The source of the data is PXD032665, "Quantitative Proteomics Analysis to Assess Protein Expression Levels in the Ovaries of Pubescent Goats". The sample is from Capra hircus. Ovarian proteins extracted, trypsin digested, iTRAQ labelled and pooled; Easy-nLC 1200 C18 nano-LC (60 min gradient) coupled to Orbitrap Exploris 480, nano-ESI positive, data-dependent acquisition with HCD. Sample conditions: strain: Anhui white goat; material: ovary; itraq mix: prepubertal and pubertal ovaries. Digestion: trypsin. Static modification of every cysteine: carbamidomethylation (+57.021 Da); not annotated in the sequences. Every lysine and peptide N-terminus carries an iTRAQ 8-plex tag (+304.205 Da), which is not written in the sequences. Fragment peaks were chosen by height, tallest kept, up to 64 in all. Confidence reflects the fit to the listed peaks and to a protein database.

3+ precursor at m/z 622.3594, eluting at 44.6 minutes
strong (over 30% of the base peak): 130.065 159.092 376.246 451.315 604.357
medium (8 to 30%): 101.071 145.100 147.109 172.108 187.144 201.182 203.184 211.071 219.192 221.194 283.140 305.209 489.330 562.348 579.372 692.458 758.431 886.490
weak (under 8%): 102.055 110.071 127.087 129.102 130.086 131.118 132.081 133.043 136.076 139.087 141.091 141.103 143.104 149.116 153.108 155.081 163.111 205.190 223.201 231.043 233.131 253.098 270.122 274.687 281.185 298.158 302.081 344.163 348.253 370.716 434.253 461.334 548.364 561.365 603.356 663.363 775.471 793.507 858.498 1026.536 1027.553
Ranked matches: {"ALDPGQWTIQK": 0.99}
Mods: only the fixed ones
Chemical formula: C71[13C]14H137N21[15N]2O23
Calculated mass: 1864.0668 Da
Precursor mass error: -5.6 ppm
Matched intensity: 56%
Backbone bonds with an ion: 9 of 10
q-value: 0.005
From protein: Amine oxidase (LOC102168295, A0A452DSW4)
Species: Capra hircus
Observed mass: 1864.056 Da
Order not fixed by the main ion series: P4-G5
What each peak is:
immonium Q	101.071
internal PG-CO	127.087
internal PG	155.081
immonium W	159.092
internal PGQ	283.140
whole tag	305.209
a1	348.253
b1	376.246
y1	451.315
a2	461.334
b2	489.330
y2-H2O	561.365
y2-NH3	562.348
y2	579.372
b3	604.357
y3	692.458
b5	758.431
y4	793.507
a6	858.498
b6	886.490